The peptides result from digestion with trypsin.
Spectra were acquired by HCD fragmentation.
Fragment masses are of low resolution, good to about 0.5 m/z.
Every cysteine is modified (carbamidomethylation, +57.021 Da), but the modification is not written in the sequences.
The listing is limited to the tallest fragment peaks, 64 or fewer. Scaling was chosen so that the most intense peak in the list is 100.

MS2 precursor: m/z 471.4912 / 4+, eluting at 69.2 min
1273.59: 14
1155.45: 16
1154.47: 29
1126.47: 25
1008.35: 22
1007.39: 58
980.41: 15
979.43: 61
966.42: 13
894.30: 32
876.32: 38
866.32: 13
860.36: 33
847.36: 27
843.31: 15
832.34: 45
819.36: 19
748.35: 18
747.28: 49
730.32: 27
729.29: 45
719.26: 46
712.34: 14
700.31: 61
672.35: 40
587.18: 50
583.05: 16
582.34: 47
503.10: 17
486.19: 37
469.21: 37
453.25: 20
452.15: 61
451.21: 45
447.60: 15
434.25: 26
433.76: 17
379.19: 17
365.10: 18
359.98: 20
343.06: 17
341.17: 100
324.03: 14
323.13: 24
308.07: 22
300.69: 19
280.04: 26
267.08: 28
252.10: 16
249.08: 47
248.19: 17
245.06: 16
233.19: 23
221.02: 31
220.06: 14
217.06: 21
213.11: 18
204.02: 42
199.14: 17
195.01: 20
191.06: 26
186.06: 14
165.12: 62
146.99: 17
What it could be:
1. FCADRPFLFFIQHGK: 99%
Elemental formula: C90H127N23O20S; Explained intensity: 46%; Bonds covered: 11 of 14; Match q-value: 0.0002; Order not shown by the fragments: F1-C2, D4-P6
Marked peaks: y3 = 341.17; y4-NH3 = 452.15; b8 = 1007.39; b6 = 747.28; y5 = 582.34; y4-H2O = 451.21; y6 = 729.29; y2 = 204.02; y7 = 876.32; y4 = 469.21; b7 = 894.30; b9 = 1154.47; y6 iso1 = 730.32; a2 = 280.04; y3-H2O = 323.13; b2 = 308.07; b8 iso1 = 1008.35; y4-NH3 iso1 = 453.25; b6 iso1 = 748.35; y6 2+ or b6-H2O 2+ = 365.10; b3 = 379.19; y1 = 146.99; b9 iso1 = 1155.45; b7 2+ = 447.60; y2-H2O = 186.06; y6-NH3 = 712.34